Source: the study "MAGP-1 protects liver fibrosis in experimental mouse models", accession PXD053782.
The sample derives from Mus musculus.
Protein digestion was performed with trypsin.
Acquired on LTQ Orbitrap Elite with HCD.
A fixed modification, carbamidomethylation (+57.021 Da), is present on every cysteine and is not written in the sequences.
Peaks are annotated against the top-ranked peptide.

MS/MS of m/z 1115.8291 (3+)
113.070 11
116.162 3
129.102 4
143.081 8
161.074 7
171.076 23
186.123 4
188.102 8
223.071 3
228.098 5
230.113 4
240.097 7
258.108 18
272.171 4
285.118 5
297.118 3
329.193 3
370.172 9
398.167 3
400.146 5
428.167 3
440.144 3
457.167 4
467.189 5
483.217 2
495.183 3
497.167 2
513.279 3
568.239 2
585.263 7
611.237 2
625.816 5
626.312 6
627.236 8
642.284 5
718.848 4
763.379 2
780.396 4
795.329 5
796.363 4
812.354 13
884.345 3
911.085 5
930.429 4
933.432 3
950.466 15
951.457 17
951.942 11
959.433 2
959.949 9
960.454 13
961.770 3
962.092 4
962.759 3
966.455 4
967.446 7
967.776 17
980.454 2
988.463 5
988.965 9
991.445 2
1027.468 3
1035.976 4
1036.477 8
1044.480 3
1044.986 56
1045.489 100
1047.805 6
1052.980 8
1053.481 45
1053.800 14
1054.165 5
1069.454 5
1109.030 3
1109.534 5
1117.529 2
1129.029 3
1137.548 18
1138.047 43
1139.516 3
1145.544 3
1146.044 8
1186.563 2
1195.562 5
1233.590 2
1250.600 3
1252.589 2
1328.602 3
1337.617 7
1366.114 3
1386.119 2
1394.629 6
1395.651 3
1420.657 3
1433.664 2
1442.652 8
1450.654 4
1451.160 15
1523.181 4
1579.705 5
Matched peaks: y2 = 272.17, y3 = 329.19, y5 = 513.28, y8 = 780.40, y10 = 950.47, y13^2 = 625.82, y15^2 = 718.85, y20^2 = 959.95, y21^2 = 988.46, y22^2 = 1044.99, y23^2 = 1109.03, y24^2 = 1137.55, y31^2 = 1442.65, y34^3 = 1047.81, y8-NH3 = 763.38, y10-NH3 = 933.43, y13-NH3 = 1233.59, y22-H2O^2 = 1035.98, y22-NH3^2 = 1036.48, y24-NH3^2 = 1129.03, y31-H2O^2 = 1433.66, b5-CH4SO = 398.17, int(P[+15.9949]GG) = 228.10, int(P[+15.9949]GS-H2O) = 240.10, int(P[+15.9949]GS) = 258.11, int(PP[+15.9949]GSQ) = 483.22, y20^2+i = 960.45, y21^2+i = 988.97, y22^2+i = 1045.49, y23^2+i = 1109.53, y24^2+i = 1138.05
Candidates: {"GM[+15.9949]P[+15.9949]GSP[+15.9949]GGPGNDGKP[+15.9949]GPP[+15.9949]GSQGESGRP[+15.9949]GPP[+15.9949]GPSGPR": "20%", "GMP[+15.9949]GSP[+15.9949]GGP[+15.9949]GNDGKP[+15.9949]GP[+15.9949]PGSQGESGRP[+15.9949]GPP[+15.9949]GPSGPR": "15%", "anything else": "65%"}
Observed mass: 3344.465 Da